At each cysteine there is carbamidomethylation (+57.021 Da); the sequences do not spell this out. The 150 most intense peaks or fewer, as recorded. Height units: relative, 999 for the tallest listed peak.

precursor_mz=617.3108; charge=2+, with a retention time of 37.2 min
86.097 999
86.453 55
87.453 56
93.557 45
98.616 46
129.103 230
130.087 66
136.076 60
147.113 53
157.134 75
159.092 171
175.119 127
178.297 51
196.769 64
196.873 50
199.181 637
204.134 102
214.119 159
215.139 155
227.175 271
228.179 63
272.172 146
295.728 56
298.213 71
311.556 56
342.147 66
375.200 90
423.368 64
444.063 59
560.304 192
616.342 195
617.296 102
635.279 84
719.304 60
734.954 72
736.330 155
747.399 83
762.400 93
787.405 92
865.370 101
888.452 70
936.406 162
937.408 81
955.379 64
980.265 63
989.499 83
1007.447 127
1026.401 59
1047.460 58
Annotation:
86.097	Imm-L/I
129.103	y1-H2O
130.087	y1-NH3
147.113	y1
199.181	a2
227.175	b2
228.179	b2 M+1
298.213	b3
375.200	y3
635.279	y5
719.304	y6-NH3
736.330	y6
865.370	y7
936.406	y8
937.408	y8 M+1
1007.447	y9
Potential peptides:
* LLAAETEMNNK [secure]
Elemental formula: C51H88N14O19S
Explained intensity: 53%
Bond coverage: 7 of 10
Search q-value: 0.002
Protein's organism: Dicentrarchus labrax

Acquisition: This one is from Dicentrarchus labrax. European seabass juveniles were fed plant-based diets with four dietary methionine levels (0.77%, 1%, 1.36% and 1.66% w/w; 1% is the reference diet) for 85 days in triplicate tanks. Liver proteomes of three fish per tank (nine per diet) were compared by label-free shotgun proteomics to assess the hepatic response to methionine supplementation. Recorded for this sample: material: liver; time: 85 days of feeding. Proteins were digested with trypsin. Note that the instrument was Q Exactive.